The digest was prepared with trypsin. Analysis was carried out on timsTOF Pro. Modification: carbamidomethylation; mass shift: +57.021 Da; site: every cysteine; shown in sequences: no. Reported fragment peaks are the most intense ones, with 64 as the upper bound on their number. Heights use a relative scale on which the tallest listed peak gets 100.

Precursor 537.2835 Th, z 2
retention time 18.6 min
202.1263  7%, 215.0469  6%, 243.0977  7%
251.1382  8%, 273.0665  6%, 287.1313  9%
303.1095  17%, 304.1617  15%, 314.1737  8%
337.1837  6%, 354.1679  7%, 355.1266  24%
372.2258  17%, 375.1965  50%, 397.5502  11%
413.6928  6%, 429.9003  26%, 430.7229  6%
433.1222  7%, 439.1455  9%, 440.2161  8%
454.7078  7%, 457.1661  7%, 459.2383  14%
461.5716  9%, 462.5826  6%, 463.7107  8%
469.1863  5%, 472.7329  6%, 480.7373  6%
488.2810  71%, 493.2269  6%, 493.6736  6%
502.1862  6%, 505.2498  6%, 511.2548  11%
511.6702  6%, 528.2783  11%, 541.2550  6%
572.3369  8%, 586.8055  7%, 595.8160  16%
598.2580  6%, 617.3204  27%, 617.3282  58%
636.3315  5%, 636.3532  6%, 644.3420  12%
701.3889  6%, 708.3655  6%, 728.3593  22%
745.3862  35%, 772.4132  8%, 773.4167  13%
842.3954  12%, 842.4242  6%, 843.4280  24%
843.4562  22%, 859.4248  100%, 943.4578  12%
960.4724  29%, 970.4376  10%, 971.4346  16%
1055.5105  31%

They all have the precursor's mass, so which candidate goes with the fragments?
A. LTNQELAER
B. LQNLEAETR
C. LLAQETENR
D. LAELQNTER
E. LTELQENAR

Option A. Matched b and y fragment ions: 8 for A, 2 for B, 2 for C, 4 for D and 3 for E.

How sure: 0.99
Peaks accounted for: 287.1313 y2-NH3; 304.1617 y2; 375.1965 y3; 440.2161 b4-NH3; 480.7373 y8^2; 488.2810 y4; 528.2783 prec-H2O^2; 617.3282 y5; 728.3593 y6-NH3; 745.3862 y6; 842.3954 y7-NH3; 859.4248 y7; 943.4578 y8-NH3; 960.4724 y8
Apparently also in the isolation window: CAAAELSPQK, charge 2, m/z 537.77; its peaks: 303.1095 b3; 372.2258 y3; 572.3369 y5; 772.4132 y7; 843.4562 y8